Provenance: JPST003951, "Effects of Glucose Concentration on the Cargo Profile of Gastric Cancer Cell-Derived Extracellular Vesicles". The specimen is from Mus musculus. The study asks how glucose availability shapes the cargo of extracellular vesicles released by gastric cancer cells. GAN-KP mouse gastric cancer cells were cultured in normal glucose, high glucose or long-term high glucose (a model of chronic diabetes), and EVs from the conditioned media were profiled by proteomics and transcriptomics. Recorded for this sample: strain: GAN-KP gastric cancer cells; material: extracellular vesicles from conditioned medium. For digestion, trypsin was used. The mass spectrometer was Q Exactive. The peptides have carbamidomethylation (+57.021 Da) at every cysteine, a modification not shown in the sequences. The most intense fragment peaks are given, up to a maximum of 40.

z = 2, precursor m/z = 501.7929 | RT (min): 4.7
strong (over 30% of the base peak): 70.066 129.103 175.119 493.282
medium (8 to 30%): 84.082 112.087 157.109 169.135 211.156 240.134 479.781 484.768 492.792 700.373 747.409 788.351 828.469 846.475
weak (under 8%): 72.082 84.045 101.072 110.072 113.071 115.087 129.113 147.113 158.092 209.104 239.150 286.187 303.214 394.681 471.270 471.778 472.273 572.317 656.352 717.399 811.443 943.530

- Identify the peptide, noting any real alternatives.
  RVNTTQKR - 0.99

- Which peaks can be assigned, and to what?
  - prec-NH3++, 493.282
- y1, 175.119
- b7, 828.469
- Imm-K-NH3, 84.082
- Imm-R-NH3, 112.087
- b6, 700.373
- y1-H2O, 157.109
- y6, 747.409
- y7, 846.475
- prec-H2O++, 492.792
- b7-NH3, 811.443
- b4, 471.270
- b2-NH3, 239.150
- Imm-V, 72.082
- Imm-Q-NH3, 84.045
- y1-NH3, 158.092
- Imm-Q, 101.072
- b5, 572.317
- y2-NH3, 286.187
- a1, 129.113
- y2, 303.214

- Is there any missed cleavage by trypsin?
  After R1 and K7; 2 in total.

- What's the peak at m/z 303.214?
  Peak at m/z 303.214, assigned y2: the last 2 residues (KR), charge 1+.

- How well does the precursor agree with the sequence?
  From the calculated m/z, 501.7938, an error of -1.8 ppm follows.

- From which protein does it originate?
  Large ribosomal subunit protein uL4 (Rpl4, Q9D8E6), residues 114 to 121.